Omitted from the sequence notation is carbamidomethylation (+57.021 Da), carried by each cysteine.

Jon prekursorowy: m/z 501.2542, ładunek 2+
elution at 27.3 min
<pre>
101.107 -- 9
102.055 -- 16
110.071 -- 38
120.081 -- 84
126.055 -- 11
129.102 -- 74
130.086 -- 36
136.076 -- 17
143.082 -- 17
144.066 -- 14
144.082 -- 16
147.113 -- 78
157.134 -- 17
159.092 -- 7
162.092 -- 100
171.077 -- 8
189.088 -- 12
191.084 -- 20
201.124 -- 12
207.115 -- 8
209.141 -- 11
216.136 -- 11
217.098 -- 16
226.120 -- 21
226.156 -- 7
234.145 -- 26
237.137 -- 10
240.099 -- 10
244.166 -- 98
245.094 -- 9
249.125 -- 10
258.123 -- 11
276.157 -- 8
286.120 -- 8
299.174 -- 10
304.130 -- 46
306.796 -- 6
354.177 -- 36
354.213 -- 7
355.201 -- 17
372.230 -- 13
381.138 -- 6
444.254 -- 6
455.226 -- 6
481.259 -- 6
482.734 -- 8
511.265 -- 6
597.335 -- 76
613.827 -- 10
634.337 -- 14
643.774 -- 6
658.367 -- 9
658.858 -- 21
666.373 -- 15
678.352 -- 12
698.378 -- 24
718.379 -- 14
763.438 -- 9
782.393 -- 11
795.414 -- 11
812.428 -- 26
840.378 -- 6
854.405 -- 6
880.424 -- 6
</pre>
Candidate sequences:
1. (+42.01)-FNTPQQPK - confident, 99%
PTMs: acetylation on the N-terminus
Formula: C45H68N12O14
Theoretical neutral mass: 1000.4978 Da
Explained intensity: 60%
Taxon: Homo sapiens
Neutral mass: 1000.494 Da
Stretches of unproven order: P4-Q5
Explained peaks: 147.113: y1 | 244.166: y2 | 372.230: y3 | 597.335: y5 | 299.174: y5 2+ | 698.378: y6 | 812.428: y7 | 304.130: b2 | 129.102: y1-H2O | 130.086: y1-NH3 | 226.156: y2-H2O | 354.213: y3-H2O | 355.201: y3-NH3 | 286.120: b2-H2O | 162.092: a1 | 226.120: int. PQ | 354.177: int. PQQ | 455.226: int. TPQQ | 101.107: imm K | 120.081: imm F

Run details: The sample is from Homo sapiens. Enzyme used for proteolysis: trypsin. The fragments were produced by HCD.